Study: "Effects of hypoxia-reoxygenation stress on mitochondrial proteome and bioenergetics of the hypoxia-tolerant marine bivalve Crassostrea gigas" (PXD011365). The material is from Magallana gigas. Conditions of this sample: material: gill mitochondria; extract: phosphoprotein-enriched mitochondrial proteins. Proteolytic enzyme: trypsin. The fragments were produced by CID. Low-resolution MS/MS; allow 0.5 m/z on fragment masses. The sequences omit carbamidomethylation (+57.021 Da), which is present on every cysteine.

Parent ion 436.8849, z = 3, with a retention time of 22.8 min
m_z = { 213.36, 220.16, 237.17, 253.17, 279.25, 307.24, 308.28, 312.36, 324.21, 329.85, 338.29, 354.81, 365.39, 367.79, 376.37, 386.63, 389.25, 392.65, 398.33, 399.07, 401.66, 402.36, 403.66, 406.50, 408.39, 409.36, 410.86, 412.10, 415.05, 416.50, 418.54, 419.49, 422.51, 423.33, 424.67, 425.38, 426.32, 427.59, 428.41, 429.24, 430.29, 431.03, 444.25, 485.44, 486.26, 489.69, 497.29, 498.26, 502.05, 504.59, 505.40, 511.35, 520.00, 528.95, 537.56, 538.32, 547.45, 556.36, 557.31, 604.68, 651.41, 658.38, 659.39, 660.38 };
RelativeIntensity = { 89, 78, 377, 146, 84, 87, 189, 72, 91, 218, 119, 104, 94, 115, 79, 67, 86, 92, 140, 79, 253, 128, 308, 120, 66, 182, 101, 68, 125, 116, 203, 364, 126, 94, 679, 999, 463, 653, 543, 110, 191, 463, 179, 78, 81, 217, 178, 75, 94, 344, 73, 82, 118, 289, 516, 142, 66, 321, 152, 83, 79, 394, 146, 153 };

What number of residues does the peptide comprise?
Residue count: 11.

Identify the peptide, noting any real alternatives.
DHSTPITIHCK - highly likely

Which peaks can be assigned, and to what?
* 307.24 = y2
* 444.25 = y3
* 658.38 = y5
* 329.85 = y5^2
* 485.44 = y8^2
* 528.95 = y9^2
* 253.17 = b2
* 651.41 = b6
* 502.05 = b9^2
* 431.03 = prec-18^3
* 659.39 = y5 iso1

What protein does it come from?
Ig-like domain-containing protein (A0A8W8N426), residues 42 to 52 (shared; other genes: 1).

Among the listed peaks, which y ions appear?
y2, y3, y5, y8 and y9.